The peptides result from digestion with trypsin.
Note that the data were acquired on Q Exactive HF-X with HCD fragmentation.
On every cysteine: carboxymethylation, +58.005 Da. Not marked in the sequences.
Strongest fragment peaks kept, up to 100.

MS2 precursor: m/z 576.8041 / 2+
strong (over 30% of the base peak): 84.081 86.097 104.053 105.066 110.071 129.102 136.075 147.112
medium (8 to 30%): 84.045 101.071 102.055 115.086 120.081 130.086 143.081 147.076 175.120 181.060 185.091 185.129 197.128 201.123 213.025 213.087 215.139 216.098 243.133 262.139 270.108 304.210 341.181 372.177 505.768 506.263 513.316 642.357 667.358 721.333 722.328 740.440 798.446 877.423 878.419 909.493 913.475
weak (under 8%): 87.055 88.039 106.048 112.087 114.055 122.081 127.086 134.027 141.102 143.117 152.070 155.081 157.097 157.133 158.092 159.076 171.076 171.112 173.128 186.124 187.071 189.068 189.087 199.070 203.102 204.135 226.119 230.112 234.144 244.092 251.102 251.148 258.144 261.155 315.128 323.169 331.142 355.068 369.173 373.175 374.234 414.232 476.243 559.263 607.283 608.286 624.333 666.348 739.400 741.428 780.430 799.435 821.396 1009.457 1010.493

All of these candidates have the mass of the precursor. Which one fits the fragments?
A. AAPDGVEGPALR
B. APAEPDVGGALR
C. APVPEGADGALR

Option A. Ion types: b and y; matched: 8 for A, 3 for B and 1 for C.

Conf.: 0.99
Matched peaks: 84.05 -> immonium E-H2O, 86.10 -> immonium L/I, 88.04 -> immonium D, 102.06 -> immonium E, 112.09 -> immonium R-NH3, 115.09 -> a2, 143.08 -> b2, 158.09 -> y1-NH3, 175.12 -> y1, 226.12 -> GPA internal, 270.11 -> PDG internal, 505.77 -> y10^2, 513.32 -> y5, 642.36 -> y6, 741.43 -> y7, 780.43 -> y8-H2O, 798.45 -> y8, 913.48 -> y9